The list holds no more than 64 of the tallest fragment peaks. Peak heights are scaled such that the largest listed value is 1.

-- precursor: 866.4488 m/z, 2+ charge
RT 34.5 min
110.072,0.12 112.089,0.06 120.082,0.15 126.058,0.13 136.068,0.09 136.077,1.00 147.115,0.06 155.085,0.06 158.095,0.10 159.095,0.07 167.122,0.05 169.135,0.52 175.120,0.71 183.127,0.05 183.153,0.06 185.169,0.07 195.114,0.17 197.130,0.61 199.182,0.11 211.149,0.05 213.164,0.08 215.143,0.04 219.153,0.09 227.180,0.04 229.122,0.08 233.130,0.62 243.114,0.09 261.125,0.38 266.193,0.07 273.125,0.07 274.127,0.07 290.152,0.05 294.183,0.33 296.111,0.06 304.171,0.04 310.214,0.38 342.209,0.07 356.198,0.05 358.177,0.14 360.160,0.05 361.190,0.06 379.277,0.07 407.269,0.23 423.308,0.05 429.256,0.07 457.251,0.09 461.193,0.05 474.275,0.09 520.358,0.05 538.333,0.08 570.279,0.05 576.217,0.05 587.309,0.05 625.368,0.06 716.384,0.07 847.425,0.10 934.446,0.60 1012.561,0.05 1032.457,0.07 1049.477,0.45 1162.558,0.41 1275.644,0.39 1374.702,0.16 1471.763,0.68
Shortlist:
* YPPVLIDSMNQLADR	confident, 99%
Molecular formula: C76H122N20O24S
Theoretical neutral mass: 1730.8662 Da
Error: +9.7 ppm
Backbone bonds with an ion: 12 of 14
Observed mass: 1730.883 Da
Peak identities:
* 136.077 = imm Y
* 175.120 = y(1)
* 1471.763 = y(13)
* 233.130 = a(2)
* 197.130 = int PV
* 934.446 = y(8)
* 169.135 = int PV-28
* 1049.477 = y(9)
* 1162.558 = y(10)
* 1275.644 = y(11)
* 310.214 = int PVL
* 261.125 = b(2)
* 294.183 = int PPV
* 407.269 = int PPVL
* 195.114 = int PP
* 1374.702 = y(12)
* 358.177 = b(3)
* 158.095 = y(1)-17
* 847.425 = y(7)
* 474.275 = y(4)
* 243.114 = b(2)-18
* 457.251 = b(4)
* 716.384 = y(6)
* 273.125 = y(2)-17
* 1032.457 = y(9)-17
* 112.089 = imm R-17
* 361.190 = y(3)
* 290.152 = y(2)

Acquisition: The study's record names Rattus norvegicus and Clonorchis sinensis. Sample details: time: adult stage. Protease for the digest: trypsin. Tandem mass spectra were obtained on LTQ Orbitrap Elite.